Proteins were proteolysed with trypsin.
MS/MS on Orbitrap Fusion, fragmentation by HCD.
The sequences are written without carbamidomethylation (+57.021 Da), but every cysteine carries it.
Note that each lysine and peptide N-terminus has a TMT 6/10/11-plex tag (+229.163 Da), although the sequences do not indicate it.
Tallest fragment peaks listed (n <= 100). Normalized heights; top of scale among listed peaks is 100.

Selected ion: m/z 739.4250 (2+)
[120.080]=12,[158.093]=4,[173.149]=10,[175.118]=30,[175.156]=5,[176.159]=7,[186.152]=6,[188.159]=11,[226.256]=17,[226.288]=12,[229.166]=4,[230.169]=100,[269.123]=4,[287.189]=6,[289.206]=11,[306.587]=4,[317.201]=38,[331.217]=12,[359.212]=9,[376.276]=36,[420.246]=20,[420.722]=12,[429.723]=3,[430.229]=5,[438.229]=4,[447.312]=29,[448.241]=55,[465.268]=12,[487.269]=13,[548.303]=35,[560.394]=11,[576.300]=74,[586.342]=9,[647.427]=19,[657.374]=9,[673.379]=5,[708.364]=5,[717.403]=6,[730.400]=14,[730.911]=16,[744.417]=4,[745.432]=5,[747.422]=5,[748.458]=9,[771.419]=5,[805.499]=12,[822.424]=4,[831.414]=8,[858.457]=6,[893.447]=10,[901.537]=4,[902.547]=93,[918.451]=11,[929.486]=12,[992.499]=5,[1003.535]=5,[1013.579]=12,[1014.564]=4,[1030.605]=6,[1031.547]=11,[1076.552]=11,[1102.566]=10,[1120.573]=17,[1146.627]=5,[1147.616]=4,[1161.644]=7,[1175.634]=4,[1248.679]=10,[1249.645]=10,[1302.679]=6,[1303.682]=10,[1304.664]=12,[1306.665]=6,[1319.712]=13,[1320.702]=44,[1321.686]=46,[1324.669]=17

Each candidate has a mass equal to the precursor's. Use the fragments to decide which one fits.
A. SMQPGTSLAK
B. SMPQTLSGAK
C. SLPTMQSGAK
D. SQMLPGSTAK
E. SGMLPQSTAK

A, peptide SMQPGTSLAK. Tally of matched b and y ions: 14 for A, 9 for B, 6 for C, 8 for D and 6 for E.

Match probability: 0.99
Assignments: y_1+ +K = 376.276, y_2+ +A = 447.312, y_3+ +L = 560.394, y_4+ +S = 647.427, y_6+ +GT = 805.499, y_7+ +P = 902.547, y_8+ +Q = 1030.605, y_9+ +M = 1161.644, b_1+ +S = 317.201, b_2+ +M = 448.241, b_3+ +Q = 576.300, b_6+ +PGT = 831.414, b_7+ +S = 918.451, b_9+ +LA = 1102.566, y_8-NH3+ = 1013.579, b_2-H2O+ = 430.229, a_1+ = 289.206, a_2+ = 420.246, a_3+ = 548.303, precursor-NH3++ = 730.911, intact tag = 230.169